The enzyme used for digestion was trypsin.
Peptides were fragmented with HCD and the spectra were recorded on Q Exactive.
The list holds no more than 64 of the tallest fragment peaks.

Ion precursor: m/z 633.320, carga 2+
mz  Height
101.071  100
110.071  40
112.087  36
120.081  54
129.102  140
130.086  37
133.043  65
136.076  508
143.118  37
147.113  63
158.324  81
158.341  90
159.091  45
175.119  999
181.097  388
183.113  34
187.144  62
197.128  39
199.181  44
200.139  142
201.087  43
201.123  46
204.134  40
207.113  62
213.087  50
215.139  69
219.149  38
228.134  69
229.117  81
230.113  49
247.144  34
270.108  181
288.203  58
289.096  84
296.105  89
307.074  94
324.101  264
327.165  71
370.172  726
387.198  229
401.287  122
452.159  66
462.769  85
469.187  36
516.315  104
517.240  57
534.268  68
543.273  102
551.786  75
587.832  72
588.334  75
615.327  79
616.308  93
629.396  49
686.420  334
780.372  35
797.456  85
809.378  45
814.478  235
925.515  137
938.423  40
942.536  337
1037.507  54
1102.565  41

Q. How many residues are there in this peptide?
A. Its length is 10 residues.

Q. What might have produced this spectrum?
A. YC[Carbamidomethyl]QQGLDLLR (99%)

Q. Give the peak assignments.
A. 175.119: y1, 288.203: y2, 401.287: y3, 516.315: y4, 629.396: y5, 686.420: y6, 814.478: y7, 942.536: y8, 1102.565: y9, 551.786: y9 2+, 324.101: b2, 452.159: b3, 797.456: y7-NH3, 925.515: y8-NH3, 462.769: y8-H2O 2+, 543.273: y9-NH3 2+, 296.105: a2, 201.123: int(LD-CO), 229.117: int(LD), 289.096: int(C[Carbamidomethyl]Q), 101.071: imm Q, 112.087: imm R-NH3, 133.043: imm C(cam), 136.076: imm Y

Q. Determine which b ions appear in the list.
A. b2 and b3.

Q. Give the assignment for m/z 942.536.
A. That peak, m/z 942.536, is y8: the last 8 residues (QQGLDLLR), charge 1+.